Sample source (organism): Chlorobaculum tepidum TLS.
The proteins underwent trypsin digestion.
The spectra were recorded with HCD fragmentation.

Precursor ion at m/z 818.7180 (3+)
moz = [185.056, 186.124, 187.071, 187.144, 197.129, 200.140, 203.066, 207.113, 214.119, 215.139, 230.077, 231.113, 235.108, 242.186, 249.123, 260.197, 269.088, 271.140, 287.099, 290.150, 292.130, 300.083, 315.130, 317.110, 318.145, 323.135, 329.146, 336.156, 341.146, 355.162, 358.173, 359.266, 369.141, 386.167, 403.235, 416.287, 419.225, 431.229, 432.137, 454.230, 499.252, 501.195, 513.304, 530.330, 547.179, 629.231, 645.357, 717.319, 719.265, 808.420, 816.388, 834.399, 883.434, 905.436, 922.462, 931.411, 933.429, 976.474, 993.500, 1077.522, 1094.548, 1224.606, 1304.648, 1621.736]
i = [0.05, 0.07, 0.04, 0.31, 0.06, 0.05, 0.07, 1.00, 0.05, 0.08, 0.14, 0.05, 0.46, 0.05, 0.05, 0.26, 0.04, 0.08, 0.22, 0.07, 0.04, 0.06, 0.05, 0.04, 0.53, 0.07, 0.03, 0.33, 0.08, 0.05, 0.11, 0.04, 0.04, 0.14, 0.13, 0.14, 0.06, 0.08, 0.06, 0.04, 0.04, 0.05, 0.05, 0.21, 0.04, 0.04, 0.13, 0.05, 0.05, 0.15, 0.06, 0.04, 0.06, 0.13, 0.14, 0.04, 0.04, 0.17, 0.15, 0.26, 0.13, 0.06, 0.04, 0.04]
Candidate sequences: unassigned
Neutral mass: 2453.132 Da